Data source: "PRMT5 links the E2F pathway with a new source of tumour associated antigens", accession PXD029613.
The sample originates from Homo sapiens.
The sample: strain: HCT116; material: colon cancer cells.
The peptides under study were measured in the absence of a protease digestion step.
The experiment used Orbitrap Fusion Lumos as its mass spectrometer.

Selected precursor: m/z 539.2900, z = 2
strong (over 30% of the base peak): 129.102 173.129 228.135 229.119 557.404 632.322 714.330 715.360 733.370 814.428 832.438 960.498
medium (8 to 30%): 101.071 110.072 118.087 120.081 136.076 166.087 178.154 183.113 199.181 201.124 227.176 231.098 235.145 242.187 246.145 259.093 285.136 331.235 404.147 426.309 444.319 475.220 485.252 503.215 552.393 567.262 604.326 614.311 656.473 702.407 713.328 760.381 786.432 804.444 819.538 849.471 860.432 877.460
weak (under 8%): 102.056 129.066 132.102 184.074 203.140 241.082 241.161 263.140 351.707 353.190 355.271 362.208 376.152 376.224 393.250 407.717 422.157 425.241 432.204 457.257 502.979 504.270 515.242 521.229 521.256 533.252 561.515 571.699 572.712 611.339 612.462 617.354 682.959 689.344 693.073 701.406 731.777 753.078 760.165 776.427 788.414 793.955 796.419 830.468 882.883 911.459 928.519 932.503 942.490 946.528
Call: SIFHFTVQV
How sure: 99%
PTMs: none; Molecular formula: C52H76N12O13; Calculated mass: 1076.5655 Da; Mass error: -0.0 ppm; Source protein: Protocadherin Fat 1 (FAT1, Q14517); Position in protein: 1841-1849; Taxon: Homo sapiens; Neutral mass: 1076.565 Da; Order not shown by the fragments: S1-I2, F3-H4
Fragment matches: {"y1 +V": 118.087, "y2 +Q": 246.145, "y7": 877.460, "b2 +SI": 201.124, "b4 +FH": 485.252, "b5 +F": 632.322, "b6 +T": 733.370, "b7 +V": 832.438, "b8 +Q": 960.498, "y2-H2O": 228.135, "y2-NH3": 229.119, "y7-NH3": 860.432, "b2-H2O": 183.113, "b5-H2O": 614.311, "b6-H2O": 715.360, "b7-H2O": 814.428, "b7-H2O 2+": 407.717, "b8-H2O": 942.490, "a2": 173.129, "a4": 457.257, "a5": 604.326, "a7": 804.444, "a8": 932.503, "int FH": 285.136, "int FHF": 432.204, "int FHFT": 533.252, "immonium Q": 101.071, "immonium H": 110.072, "immonium F": 120.081}